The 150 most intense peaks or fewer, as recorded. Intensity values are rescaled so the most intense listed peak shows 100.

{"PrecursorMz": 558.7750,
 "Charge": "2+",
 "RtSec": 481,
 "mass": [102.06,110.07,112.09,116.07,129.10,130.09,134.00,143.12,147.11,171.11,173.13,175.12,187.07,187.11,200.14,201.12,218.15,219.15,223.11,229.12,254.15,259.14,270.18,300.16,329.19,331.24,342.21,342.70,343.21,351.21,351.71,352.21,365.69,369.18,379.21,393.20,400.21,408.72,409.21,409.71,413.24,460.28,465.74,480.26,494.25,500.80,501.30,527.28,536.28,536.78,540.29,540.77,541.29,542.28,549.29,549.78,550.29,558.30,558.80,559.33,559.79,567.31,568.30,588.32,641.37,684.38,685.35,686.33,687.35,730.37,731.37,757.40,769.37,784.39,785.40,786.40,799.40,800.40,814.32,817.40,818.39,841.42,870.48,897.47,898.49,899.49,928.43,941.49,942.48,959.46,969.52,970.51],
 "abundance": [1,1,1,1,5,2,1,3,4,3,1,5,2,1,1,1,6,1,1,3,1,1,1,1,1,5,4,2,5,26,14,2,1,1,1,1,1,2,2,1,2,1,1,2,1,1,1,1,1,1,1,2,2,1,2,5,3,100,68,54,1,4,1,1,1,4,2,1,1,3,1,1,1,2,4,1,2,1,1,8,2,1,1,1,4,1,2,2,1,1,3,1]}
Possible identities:
#1 EGISYSHPAR 0.90
PTMs: none
Elemental formula: C48H73N15O16
Theoretical neutral mass: 1115.5360 Da
Precursor error: -0.5 ppm
Matched intensity: 10%
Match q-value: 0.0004
Source protein: Mg-protoporphyrin IX chelatase (DEACI_4049, A0A8S0XD79)
Position in protein: 171-180
Organism: Acididesulfobacillus acetoxydans
Observed mass: 1115.535 Da
Order not fixed by the main ion series: P8-A9
Assigned peaks: {"175.12": "y1", "343.21": "y3", "480.26": "y4", "567.31": "y5", "730.37": "y6", "365.69": "y6++", "817.40": "y7", "465.74": "y8++", "494.25": "y9++", "187.07": "b2", "300.16": "b3", "549.29": "y5-H2O", "799.40": "y7-H2O", "369.18": "b4-H2O", "102.06": "a1", "110.07": "Imm-H", "112.09": "Imm-R-NH3", "731.37": "y6 iso1", "800.40": "y7-H2O iso1"}

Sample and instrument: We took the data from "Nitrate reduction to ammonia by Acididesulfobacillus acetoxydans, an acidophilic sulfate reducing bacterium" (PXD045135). The origin of the sample is Acididesulfobacillus acetoxydans. Recorded for this sample: strain: DSM 29876; material: cells; medium: anoxic basal medium with glycerol and yeast extract; time: mid-exponential phase; treatment: nitrate as electron acceptor (20 mM nitrate). Enzymatic digestion was performed using trypsin. Instrument used: Orbitrap Exploris 480. Fragmentation used: HCD.